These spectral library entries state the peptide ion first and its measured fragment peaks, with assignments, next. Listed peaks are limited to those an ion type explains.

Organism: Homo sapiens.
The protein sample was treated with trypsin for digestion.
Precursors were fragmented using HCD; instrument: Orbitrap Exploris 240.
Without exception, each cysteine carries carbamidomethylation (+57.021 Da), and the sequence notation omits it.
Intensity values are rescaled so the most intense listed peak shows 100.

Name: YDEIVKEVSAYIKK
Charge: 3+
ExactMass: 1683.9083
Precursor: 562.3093
peak_list:
- [102.0552, 6, "Imm-E"]
- [129.1023, 56, "y1-H2O"]
- [130.0861, 7, "y1-NH3"]
- [136.0756, 100, "Imm-Y"]
- [147.1127, 12, "y1"]
- [245.0764, 12, "internal DE"]
- [251.1023, 16, "a2"]
- [275.2074, 13, "y2"]
- [279.0972, 18, "b2"]
- [322.1398, 6, "internal SAY"]
- [358.1609, 8, "internal DEI"]
- [408.1398, 10, "b3"]
- [533.3171, 7, "y9++"]
- [551.3551, 6, "y4"]
- [582.8526, 5, "y10++"]
- [622.3928, 5, "y5"]
- [703.9157, 6, "y12++"]
- [709.4232, 14, "y6"]
- [761.4300, 11, "y13++"]
- [808.4929, 7, "y7"]
- [937.5358, 11, "y8"]
- [1065.6311, 7, "y9"]
Confidence: secure, 99%